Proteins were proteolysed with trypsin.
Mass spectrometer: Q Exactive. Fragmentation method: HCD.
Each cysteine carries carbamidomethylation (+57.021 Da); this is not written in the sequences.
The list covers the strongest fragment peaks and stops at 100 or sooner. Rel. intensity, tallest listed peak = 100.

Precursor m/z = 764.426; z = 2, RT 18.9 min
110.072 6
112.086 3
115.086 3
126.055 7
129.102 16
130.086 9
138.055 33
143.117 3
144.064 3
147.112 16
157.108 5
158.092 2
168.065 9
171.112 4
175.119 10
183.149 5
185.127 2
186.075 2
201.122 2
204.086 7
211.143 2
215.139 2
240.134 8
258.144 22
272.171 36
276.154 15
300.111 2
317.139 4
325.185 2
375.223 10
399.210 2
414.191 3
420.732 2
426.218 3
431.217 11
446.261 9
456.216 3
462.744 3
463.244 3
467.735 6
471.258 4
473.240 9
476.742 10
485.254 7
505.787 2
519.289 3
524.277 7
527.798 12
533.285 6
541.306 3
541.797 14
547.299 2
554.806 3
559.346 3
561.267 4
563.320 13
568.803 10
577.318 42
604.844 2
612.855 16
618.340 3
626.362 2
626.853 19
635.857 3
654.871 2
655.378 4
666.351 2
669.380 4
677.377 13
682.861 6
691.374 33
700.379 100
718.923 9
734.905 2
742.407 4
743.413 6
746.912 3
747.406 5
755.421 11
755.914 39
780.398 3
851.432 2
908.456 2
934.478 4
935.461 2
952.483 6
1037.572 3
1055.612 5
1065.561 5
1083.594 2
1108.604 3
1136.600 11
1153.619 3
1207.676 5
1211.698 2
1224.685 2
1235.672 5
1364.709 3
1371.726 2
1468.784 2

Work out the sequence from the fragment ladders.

The precursor at m/z 764.426, charge 2+, has a neutral mass of 1526.837 Da.

Stepping through the y ions from the C-terminus, beginning from water plus a proton (19.018):
y1 147.112: +128.094 = K
y2 276.154: +129.042 = E
y3 375.223: +99.069 = V
y4 446.261: +71.038 = A
y5 559.346: +113.085 = L/I
y? 1055.612: +496.266 = unidentified residues
y? 1211.698: +156.086 = R
y? 1371.726: +160.028 = C(+57.02)
Subtracting the last y ion from MH+: 156.12 = R

Beginning at a proton (1.007), read the b ions from the N-terminus:
b2 317.139: +316.132 = tentatively C(+57.02) + R, order unknown
b3 473.240: +156.101 = R
b? 1153.619: +680.379 = unidentified residues
MH+ - H2O - last b ion: 356.22 = unidentified residues

Partial sequence: RCR[496.266]LAVEK. L is written for L/I.

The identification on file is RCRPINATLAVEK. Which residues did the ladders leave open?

PINAT accounts for the 496.266 gap (calc. 496.265).
Peptide mass: 1526.835 Da (calculated).

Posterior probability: 99%
Fragment assignments: {"immonium R-NH3": 112.086, "y(1)-H2O": 129.102, "y(1)-NH3": 130.086, "internal-AV-CO": 143.117, "y(1)": 147.112, "internal-AV": 171.112, "internal-PI-CO": 183.149, "internal-LA": 185.127, "internal-PI": 211.143, "internal-TL": 215.139, "y(2)-H2O": 258.144, "y(2)": 276.154, "b(2)-NH3": 300.111, "b(2)": 317.139, "internal-PIN": 325.185, "y(3)": 375.223, "b(6)++": 399.210, "internal-CRP": 414.191, "b(7)-NH3++": 426.218, "y(4)": 446.261, "b(3)-NH3": 456.216, "b(3)": 473.240, "b(8)-NH3++": 476.742, "b(8)++": 485.254, "b(9)-NH3++": 533.285, "b(9)++": 541.797, "y(5)": 559.346, "b(10)-NH3++": 568.803, "b(10)++": 577.318, "b(11)-NH3++": 618.340, "b(11)++": 626.853, "b(5)-NH3": 666.351, "y(12)-H2O++": 677.377, "b(12)-NH3++": 682.861, "b(12)++": 691.374, "p-H2O++": 755.421, "p-NH3++": 755.914, "b(6)-NH3": 780.398, "b(7)-NH3": 851.432, "b(8)-NH3": 952.483, "y(10)": 1055.612, "b(9)-NH3": 1065.561, "b(10)-NH3": 1136.600, "b(10)": 1153.619, "y(11)": 1211.698, "b(11)-NH3": 1235.672, "b(12)-NH3": 1364.709, "y(12)": 1371.726}